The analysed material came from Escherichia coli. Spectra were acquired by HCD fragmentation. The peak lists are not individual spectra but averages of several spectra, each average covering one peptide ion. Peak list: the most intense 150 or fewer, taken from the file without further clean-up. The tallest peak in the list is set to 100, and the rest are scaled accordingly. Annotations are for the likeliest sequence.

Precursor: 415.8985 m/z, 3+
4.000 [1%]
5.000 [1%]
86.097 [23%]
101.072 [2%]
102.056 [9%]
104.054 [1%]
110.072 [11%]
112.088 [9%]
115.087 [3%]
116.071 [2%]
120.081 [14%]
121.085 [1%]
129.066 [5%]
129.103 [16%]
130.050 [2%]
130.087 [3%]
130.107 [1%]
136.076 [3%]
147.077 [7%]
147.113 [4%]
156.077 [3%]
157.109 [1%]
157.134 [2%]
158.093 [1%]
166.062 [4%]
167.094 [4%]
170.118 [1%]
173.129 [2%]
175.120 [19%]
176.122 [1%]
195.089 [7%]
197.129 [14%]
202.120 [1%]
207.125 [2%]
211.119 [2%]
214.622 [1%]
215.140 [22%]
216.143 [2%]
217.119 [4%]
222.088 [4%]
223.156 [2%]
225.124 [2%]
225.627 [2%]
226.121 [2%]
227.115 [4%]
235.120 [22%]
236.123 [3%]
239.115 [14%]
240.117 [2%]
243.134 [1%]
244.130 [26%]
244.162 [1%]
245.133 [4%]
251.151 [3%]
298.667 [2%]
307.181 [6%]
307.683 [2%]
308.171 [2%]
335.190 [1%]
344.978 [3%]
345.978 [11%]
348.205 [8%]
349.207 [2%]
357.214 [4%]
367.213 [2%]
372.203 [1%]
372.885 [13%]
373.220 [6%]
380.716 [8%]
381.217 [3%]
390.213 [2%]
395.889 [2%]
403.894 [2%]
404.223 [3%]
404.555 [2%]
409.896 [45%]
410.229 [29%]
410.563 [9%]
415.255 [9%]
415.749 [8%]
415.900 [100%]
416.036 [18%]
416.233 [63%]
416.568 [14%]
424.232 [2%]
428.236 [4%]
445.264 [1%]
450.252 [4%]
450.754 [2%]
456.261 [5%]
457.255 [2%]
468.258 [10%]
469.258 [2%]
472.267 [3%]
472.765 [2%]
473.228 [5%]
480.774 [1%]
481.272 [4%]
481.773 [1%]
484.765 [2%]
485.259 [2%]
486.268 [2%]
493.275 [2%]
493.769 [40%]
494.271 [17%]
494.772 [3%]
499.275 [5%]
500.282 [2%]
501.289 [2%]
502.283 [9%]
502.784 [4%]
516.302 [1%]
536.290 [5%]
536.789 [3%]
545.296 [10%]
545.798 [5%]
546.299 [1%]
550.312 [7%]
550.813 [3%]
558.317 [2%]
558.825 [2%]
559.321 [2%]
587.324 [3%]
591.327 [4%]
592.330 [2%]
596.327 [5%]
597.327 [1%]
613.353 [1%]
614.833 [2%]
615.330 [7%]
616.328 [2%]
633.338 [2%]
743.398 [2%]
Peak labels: 175.12 y1 +R, 445.26 y3 +NR, 516.30 y4 +A, 613.35 y5 +P, 307.18 y5^2, 380.72 y6^2 +F, 502.28 y8^2 +SR, 335.19 y8^3, 372.89 y9^3 +I, 243.13 b2 +EI, 633.34 b5 +SRF, 536.29 b9^2, 157.11 y1-H2O, 158.09 y1-NH3, 428.24 y3-NH3, 214.62 y3-NH3^2, 499.28 y4-NH3, 596.33 y5-NH3, 298.67 y5-NH3^2, 743.40 y6-NH3, 372.20 y6-NH3^2, 450.25 y7-NH3^2, 493.28 y8-H2O^2, 493.77 y8-NH3^2, 550.31 y9-NH3^2, 225.12 b2-H2O, 468.26 b4-H2O, 615.33 b5-H2O, 308.17 b5-H2O^2, 102.06 a1, 215.14 a2, 409.90 precursor-H2O^3, 415.90 precursor^3, 245.13 int FP, 472.27 int RFPA, 86.10 immonium L/I, 112.09 immonium R-NH3, 120.08 immonium F, 121.09 immonium F isotope, 176.12 y1 isotope, 216.14 a2 isotope, 307.68 y5^2 isotope, 373.22 y9^3 isotope, 381.22 y6^2 isotope, 410.23 precursor-H2O^3 isotope, 410.56 precursor-H2O^3 2nd isotope, 416.23 precursor^3 isotope, 416.57 precursor^3 2nd isotope, 450.75 y7-NH3^2 isotope, 469.26 b4-H2O isotope, 494.27 y8-NH3^2 isotope, 494.77 y8-NH3^2 2nd isotope, 500.28 y4-NH3 isotope, 502.78 y8^2 isotope, 536.79 b9^2 isotope, 550.81 y9-NH3^2 isotope, 597.33 y5-NH3 isotope, 616.33 b5-H2O isotope
Rank 1: EISRFPANRR (almost certain)
Mods: none
Intensity explained: 63%
Bonds covered: 7 of 9
Order not fixed by the main ion series: S3-R4, N8-R9